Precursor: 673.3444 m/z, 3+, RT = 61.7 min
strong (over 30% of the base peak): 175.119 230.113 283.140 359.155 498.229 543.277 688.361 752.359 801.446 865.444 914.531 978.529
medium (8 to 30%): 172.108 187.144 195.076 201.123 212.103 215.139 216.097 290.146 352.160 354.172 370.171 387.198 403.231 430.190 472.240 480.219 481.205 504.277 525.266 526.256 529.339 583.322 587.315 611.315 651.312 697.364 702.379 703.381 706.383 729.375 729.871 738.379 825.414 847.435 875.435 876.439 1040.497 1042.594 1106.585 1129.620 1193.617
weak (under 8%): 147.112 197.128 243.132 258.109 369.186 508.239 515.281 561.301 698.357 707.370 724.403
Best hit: TQELAPGQSQILTM[+15.9949]TIDR, probability 0.99
Mods: oxidation on M14
Elemental formula: C84H144N24O31S
Monoisotopic mass: 2017.0150 Da
Precursor mass error: -1.8 ppm
Backbone bonds with an ion: 14 of 17
Protein: Exo-1,4-beta glucosidase (PBR_0352, D8DY03)
Protein's organism: Segatella baroniae
Residues whose order the peaks leave open: T1-Q2, P6-Q8
Peak annotations:
mz,ion
175.119,y1
187.144,int. LT-CO
197.128,int. LT-H2O
212.103,b2-H2O
215.139,int. LT
216.097,int. QS
230.113,b2
243.132,int. EL
258.109,int. QE
283.140,int. PGQ
290.146,y2
359.155,b3
370.171,int. PGQS
403.231,y3
472.240,b4
498.229,int. PGQSQ
504.277,y4
515.281,a5
525.266,b5-H2O
543.277,b5
587.315,y5-CH4SO
611.315,int. PGQSQI
651.312,y5
688.361,y6-CH4SO
706.383,y13-CH4SO++
729.375,y13-H2O++
729.871,y13-NH3++
738.379,y13++
752.359,y6
801.446,y7-CH4SO
825.414,b8
847.435,y7-H2O
865.444,y7
914.531,y8-CH4SO
978.529,y8
1040.497,b10
1042.594,y9-CH4SO
1106.585,y9
1129.620,y10-CH4SO
1193.617,y10

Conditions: The biological material was derived from Segatella baroniae B14. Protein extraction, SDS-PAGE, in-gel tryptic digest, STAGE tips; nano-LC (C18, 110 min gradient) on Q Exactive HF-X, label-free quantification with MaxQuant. Recorded for this sample: strain: B14; material: cells; medium: M2-B. For digestion, trypsin was used. The data were collected using HCD fragmentation.